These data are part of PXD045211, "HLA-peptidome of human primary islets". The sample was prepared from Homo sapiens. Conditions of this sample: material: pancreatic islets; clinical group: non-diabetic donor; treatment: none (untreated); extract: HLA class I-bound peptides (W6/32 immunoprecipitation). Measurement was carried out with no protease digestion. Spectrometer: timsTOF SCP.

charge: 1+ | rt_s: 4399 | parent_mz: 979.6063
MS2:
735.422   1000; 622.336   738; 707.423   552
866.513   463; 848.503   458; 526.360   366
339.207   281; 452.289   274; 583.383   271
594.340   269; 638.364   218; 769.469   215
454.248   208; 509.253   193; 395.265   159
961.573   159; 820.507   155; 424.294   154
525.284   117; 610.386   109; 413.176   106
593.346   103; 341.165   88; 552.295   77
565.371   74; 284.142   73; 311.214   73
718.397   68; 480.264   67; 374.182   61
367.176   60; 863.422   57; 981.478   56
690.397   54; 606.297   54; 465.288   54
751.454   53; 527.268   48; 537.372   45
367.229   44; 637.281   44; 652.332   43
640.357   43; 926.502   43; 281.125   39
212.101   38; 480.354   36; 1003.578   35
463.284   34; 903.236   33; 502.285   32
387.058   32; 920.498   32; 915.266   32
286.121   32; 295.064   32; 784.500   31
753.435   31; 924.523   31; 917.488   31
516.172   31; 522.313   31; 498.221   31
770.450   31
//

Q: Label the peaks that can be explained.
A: 735.422 is b7; 622.336 is b6; 707.423 is a7; 866.513 is y8; 848.503 is b8; 526.360 is y5; 339.207 is GPAL internal; 583.383 is y6; 594.340 is a6; 769.469 is y7; 454.248 is b4; 509.253 is PWGPA internal; 395.265 is PALL internal; 820.507 is a8; 341.165 is PWG internal; 284.142 is PW internal

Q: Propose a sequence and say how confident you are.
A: LPWGPALLI (99%)

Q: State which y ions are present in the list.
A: y5, y6, y7 and y8.

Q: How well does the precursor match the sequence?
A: Theory gives m/z 979.5975; the error is then +9.0 ppm.